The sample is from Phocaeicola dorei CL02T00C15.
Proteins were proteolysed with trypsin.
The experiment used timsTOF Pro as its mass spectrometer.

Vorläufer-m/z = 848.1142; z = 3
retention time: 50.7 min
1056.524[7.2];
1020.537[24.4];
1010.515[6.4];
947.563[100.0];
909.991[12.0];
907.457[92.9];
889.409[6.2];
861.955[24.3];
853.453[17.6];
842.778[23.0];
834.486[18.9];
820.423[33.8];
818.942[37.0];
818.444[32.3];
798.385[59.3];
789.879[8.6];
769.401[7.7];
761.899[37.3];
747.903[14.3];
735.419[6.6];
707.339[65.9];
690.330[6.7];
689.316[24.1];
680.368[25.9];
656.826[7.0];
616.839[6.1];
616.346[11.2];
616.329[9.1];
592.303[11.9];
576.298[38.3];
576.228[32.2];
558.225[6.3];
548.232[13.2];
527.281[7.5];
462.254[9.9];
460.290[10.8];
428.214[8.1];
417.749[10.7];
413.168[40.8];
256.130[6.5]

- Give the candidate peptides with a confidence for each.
  VAVQSLHVIPGEEYLSLMNTDVK
Confidence: 0.99

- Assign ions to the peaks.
  413.168 is internal-PGEE | 417.749 is b8++ | 462.254 is y4 | 576.228 is internal-PGEEY | 576.298 is y5 | 592.303 is y10++ | 656.826 is y11++ | 680.368 is b13++ | 689.316 is internal-PGEEYL | 707.339 is y6 | 735.419 is b7 | 761.899 is b14++ | 789.879 is y14-NH3++ | 798.385 is y14++ | 818.444 is b15++ | 818.942 is b15++ iso1 | 820.423 is y7 | 834.486 is b8 | 853.453 is b16-NH3++ | 861.955 is b16++ | 907.457 is y8 | 909.991 is b17-NH3++ | 947.563 is b9 | 1020.537 is y9

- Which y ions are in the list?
  y4, y5, y6, y7, y8, y9, y10, y11 and y14.